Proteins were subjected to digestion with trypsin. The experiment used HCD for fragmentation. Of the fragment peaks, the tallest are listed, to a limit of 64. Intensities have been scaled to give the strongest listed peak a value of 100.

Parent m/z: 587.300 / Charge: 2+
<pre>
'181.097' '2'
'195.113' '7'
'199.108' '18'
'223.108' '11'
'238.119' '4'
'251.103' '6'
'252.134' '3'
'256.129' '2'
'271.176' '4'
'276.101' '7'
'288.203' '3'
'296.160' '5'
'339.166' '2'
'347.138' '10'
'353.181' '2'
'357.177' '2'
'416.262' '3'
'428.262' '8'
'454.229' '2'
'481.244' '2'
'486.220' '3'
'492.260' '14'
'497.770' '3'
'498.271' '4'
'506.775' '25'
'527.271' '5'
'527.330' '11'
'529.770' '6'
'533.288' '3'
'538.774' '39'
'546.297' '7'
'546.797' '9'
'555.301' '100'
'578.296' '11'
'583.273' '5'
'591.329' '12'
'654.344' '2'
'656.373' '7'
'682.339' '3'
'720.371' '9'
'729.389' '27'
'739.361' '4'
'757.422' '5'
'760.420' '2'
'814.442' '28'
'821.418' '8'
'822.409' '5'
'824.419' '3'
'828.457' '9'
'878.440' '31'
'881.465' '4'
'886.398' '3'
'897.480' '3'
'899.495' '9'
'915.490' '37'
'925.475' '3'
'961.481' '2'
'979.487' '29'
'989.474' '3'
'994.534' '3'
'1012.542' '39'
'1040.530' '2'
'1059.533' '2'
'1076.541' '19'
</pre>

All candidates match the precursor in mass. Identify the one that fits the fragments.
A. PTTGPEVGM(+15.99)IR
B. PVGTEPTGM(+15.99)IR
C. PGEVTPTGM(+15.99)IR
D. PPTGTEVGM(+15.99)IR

Answer: D
b and y ions matched: 13 for A, 7 for B, 7 for C and 17 for D.

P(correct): 0.99
Fragment matches: 195.11 b2, 238.12 int PTG-H2O, 256.13 int PTG, 271.18 y2-NH3, 288.20 y2, 296.16 b3, 353.18 b4, 357.18 int PTGT, 428.26 y4-CH4SO, 454.23 b5, 481.24 y9-H2O++, 486.22 int PTGTE, 492.26 y4, 506.78 y10-CH4SO++, 527.33 y5-CH4SO, 529.77 y10-H2O++, 538.77 y10++, 555.30 parent-CH4SO++, 578.30 parent-H2O++, 583.27 b6, 591.33 y5, 654.34 a7, 656.37 y6-CH4SO, 682.34 b7, 720.37 y6, 739.36 b8, 757.42 y7-CH4SO, 814.44 y8-CH4SO, 821.42 y7, 878.44 y8, 886.40 b9, 915.49 y9-CH4SO, 961.48 y9-H2O, 979.49 y9, 1012.54 y10-CH4SO, 1076.54 y10